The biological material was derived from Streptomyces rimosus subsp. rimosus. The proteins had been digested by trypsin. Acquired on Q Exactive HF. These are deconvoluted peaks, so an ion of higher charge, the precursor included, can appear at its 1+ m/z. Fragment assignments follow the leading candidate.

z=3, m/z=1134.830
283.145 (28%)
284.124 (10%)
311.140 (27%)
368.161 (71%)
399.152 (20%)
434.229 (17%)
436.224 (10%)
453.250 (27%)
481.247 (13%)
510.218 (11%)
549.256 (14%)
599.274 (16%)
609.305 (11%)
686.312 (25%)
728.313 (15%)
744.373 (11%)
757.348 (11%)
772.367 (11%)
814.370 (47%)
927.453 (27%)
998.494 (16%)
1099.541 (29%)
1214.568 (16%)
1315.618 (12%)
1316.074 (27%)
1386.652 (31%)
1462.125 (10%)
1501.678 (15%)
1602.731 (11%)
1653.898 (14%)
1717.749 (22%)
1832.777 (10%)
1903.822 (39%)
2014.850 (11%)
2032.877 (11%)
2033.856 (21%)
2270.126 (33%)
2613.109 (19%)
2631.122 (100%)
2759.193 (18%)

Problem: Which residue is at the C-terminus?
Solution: Lysine (K)

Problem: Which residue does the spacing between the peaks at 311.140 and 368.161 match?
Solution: Delta = 57.021; match: glycine (G) (residue mass 57.021).

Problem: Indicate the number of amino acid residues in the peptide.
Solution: Number of residues: 33.

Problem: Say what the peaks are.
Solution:
y4 434.23
y5 +D 549.26
y6 +H 686.31
y7 +A 757.35
y8 +G 814.37
y9 +L 927.45
y10 +A 998.49
y11 +T 1099.54
y12 +D 1214.57
y13 +T 1315.62
y14 +A 1386.65
y15 +D 1501.68
y16 +T 1602.73
y17 +D 1717.75
y18 +D 1832.78
y19 +A 1903.82
y20 +E 2032.88
y26 2631.12
y26^2 1316.07
y28 +GA 2759.19
b2 +YF 311.14
b3 +G 368.16
b4 +L 481.25
b7 +YGA 772.37
y12-NH3^2 599.27
y20-H2O 2014.85
y26-H2O 2613.11
a2 283.15
a4 453.25
a7 744.37
internal-PAD 284.12
internal-PADD 399.15

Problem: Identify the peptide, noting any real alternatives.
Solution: YFGLYGAPADDTVEADDTDATDTALGAHDEGTK (99%)

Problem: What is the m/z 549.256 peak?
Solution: The ion observed at m/z 549.256 is y5. It represents the last 5 residues (DEGTK), charge 1+.

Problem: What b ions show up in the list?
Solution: b2, b3, b4 and b7.